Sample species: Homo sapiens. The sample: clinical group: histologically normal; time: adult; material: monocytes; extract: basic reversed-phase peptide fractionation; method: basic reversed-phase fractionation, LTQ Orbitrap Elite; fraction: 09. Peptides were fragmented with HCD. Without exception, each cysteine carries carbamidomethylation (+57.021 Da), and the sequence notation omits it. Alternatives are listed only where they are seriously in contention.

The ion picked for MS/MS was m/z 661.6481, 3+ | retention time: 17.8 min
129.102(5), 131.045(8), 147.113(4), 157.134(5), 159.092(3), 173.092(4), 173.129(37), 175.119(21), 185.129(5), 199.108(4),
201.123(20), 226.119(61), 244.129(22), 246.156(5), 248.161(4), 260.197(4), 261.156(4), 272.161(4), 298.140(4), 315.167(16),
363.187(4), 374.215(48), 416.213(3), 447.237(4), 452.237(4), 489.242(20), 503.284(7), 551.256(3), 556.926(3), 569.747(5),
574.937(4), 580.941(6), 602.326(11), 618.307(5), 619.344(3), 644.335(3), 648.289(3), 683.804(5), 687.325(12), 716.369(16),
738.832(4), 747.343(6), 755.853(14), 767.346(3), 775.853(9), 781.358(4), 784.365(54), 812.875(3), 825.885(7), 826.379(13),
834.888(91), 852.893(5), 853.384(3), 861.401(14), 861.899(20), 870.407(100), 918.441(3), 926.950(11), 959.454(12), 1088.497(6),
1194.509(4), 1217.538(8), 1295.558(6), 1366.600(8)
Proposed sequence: (carb)-SLATGHREEGGENLDQAR, 99%
Calculated monoisotopic mass: 1981.9202 Da
Backbone bonds with an ion: 15 of 17
Protein: Annexin A6 (ANXA6, P08133)
Taxon: Homo sapiens
Fragment annotation:
y1: 175.119
y2: 246.156
y3: 374.215
y4: 489.242
y5: 602.326
y6: 716.369
y9: 959.454
y10: 1088.497
y11: 1217.538
y12++: 687.325
y13++: 755.853
y14++: 784.365
y15++: 834.888
y15+++: 556.926
y16++: 870.407
y17++: 926.950
b1: 131.045
b2: 244.129
b3: 315.167
b4: 416.213
y13-NH3++: 747.343
y14-NH3++: 775.853
y15-H2O++: 825.885
y15-NH3++: 826.379
y16-H2O++: 861.401
y16-NH3++: 861.899
y17-NH3++: 918.441
b2-H2O: 226.119
internal LA-CO: 157.134
internal AT: 173.092
internal LA: 185.129
internal TGHR: 452.237